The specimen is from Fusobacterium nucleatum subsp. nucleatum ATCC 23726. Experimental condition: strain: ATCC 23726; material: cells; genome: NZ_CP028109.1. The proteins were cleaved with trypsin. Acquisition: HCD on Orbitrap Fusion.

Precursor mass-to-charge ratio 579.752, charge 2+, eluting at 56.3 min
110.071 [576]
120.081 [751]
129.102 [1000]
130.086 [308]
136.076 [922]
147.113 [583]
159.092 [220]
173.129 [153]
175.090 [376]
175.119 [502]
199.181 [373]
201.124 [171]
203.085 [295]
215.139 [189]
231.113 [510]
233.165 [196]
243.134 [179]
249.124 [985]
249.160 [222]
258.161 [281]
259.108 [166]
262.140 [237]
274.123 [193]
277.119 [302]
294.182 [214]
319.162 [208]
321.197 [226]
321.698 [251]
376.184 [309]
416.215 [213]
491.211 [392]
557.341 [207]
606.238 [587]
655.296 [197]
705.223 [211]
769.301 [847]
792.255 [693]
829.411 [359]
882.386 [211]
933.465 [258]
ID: EFIYDDNDK
Confidence in the match: 99%
Mods: none
Chemical formula: C51H71N11O20
Monoisotopic mass: 1157.4877 Da
Intensity explained: 50%
Cleavages seen: 7 of 8
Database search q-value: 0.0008
Source protein: Aminotransferase (aspC, D5RCE4)
Protein positions: 206-214
Measured neutral mass: 1157.489 Da
What each peak is: 129.10 (y(1)-H2O); 249.12 (a(2)); 136.08 (Y immonium); 769.30 (y(6)); 120.08 (F immonium); 606.24 (y(5)); 147.11 (y(1)); 491.21 (y(4)); 376.18 (y(3)); 130.09 (y(1)-NH3); 277.12 (b(2)); 262.14 (y(2)); 882.39 (y(7)); 259.11 (b(2)-H2O)